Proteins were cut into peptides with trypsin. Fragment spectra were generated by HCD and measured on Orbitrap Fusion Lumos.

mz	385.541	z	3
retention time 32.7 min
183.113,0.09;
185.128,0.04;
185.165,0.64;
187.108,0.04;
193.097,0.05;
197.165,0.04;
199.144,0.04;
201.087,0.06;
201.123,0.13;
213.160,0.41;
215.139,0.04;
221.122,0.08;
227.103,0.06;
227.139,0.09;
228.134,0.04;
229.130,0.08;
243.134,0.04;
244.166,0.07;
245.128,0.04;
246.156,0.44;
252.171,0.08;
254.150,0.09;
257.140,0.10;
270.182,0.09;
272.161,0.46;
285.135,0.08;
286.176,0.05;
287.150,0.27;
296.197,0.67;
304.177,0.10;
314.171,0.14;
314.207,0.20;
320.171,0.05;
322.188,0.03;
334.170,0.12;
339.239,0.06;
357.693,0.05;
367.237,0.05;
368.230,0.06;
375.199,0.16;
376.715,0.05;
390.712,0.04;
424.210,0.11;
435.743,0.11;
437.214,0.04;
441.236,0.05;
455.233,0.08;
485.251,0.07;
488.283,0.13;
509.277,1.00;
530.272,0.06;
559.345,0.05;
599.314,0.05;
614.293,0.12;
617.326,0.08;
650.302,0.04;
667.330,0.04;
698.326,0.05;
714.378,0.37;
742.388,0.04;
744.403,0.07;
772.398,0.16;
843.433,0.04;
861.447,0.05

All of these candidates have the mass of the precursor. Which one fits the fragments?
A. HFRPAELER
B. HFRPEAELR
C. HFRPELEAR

Option C, HFRPELEAR. Count the b and y ions that match: 8 for A, 11 for B and 15 for C.

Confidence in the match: secure, 99%
Fragment assignments: 509.277 -> y8++ | 246.156 -> y2+ | 714.378 -> y6+ | 375.199 -> y3+ | 314.171 -> internal-LEA | 488.283 -> y4+ | 334.170 -> b5++ | 435.743 -> y7++ | 424.210 -> b3-NH3+ | 257.140 -> a2+ | 617.326 -> y5+ | 285.135 -> b2+ | 229.130 -> y2-NH3+ | 221.122 -> b3++ | 455.233 -> b7++ | 530.272 -> internal-FRPE | 357.693 -> y6++ | 599.314 -> y5-H2O+ | 441.236 -> b3+ | 650.302 -> b5-NH3+ | 390.712 -> b6++ | 667.330 -> b5+